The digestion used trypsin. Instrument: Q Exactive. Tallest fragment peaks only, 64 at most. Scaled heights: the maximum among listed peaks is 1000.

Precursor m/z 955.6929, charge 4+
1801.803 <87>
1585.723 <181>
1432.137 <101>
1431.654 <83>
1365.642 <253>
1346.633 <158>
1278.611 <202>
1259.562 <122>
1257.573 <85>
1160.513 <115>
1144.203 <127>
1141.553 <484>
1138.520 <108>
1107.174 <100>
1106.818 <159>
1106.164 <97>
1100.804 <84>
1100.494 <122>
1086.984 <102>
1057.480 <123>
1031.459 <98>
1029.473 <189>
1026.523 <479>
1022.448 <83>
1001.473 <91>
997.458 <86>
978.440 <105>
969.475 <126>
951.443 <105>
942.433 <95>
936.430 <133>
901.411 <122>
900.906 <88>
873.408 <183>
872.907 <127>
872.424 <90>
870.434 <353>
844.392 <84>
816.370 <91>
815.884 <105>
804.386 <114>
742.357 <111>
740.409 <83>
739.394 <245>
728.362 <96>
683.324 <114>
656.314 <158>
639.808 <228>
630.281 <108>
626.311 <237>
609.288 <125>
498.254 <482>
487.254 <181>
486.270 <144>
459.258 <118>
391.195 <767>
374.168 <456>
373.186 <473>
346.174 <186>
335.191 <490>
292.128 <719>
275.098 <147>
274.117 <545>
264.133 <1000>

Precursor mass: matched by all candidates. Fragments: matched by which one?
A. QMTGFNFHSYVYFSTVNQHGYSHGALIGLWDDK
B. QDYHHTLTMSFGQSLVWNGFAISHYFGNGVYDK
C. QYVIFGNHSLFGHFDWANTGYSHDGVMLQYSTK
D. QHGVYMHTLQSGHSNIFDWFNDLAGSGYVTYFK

Candidate C.

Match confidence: confident, 99%
Identified fragments:
  264.133 a2+
  274.117 b2-H2O+
  275.098 b2-NH3+
  292.128 b2+
  335.191 y3+
  373.186 b3-H2O+
  374.168 b3-NH3+
  391.195 b3+
  486.270 b4-H2O+
  487.254 b4-NH3+
  498.254 y4+
  609.288 y5-NH3+
  626.311 y5+
  639.808 y11++
  683.324 y12++
  739.394 y6+
  742.357 b13-NH3++
  815.884 b14-NH3++
  870.434 y7+
  872.907 b15-H2O++
  873.408 b15-NH3++
  900.906 y16++
  901.411 y16++ 13C
  936.430 y17++
  951.443 precursor-NH3++++
  1001.473 b17-H2O++
  1026.523 y9+
  1029.473 y18++
  1086.984 y19++
  1106.164 y29+++
  1141.553 y10+
  1160.513 y20++
  1278.611 y11+
  1365.642 y12+
  1585.723 y14+